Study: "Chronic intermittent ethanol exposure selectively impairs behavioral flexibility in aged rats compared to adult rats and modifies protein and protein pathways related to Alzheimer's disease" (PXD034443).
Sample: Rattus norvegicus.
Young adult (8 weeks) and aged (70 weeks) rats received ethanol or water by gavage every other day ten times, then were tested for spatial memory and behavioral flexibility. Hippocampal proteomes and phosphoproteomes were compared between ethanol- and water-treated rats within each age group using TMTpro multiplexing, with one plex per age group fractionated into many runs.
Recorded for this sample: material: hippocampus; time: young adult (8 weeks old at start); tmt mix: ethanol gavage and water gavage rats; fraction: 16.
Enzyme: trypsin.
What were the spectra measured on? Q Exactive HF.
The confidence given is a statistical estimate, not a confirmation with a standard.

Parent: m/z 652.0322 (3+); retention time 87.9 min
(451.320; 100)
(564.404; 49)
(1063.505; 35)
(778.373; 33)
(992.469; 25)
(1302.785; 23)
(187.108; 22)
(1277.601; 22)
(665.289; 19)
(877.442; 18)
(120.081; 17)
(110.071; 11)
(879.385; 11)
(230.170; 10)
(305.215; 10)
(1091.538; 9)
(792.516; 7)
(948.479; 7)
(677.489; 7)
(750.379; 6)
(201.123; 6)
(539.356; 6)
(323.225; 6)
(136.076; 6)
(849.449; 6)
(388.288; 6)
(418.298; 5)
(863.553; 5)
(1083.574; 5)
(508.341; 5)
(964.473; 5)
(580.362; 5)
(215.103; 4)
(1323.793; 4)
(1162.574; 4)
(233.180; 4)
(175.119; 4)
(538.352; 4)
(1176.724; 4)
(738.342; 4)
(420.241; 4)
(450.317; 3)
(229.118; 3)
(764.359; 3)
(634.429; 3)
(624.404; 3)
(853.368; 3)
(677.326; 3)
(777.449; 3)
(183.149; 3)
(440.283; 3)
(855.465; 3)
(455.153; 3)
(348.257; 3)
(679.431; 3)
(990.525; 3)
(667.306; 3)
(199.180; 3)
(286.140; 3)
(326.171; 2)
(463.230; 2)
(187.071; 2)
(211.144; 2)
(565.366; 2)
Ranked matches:
  DVPIDHSDLVADLLK(tmtpro) | confident, 99%
Calculated mass: 1953.0743 Da
Mass error: +0.2 ppm
Explained intensity: 58%
Organism: Rattus norvegicus
Neutral mass: 1953.075 Da
Assigned peaks: y1 at 451.320, y2 at 564.404, y3 at 677.489, y4 at 792.516, y5 at 863.553, y7^2+ at 538.352, b2 at 215.103, b6 at 677.326, b7 at 764.359, b8 at 879.385, b9 at 992.469, b10 at 1091.538, b11 at 1162.574, b12 at 1277.601, a2 at 187.108, a9 at 964.473, internal PI-CO at 183.149, internal AD at 187.071, internal ID-CO at 201.123, internal PI at 211.144, internal ID at 229.118, internal VAD at 286.140, internal PID at 326.171, internal DHSD at 455.153, internal PIDH at 463.230, internal PIDHSD at 665.289, imm(H) at 110.071, intact tag at 305.215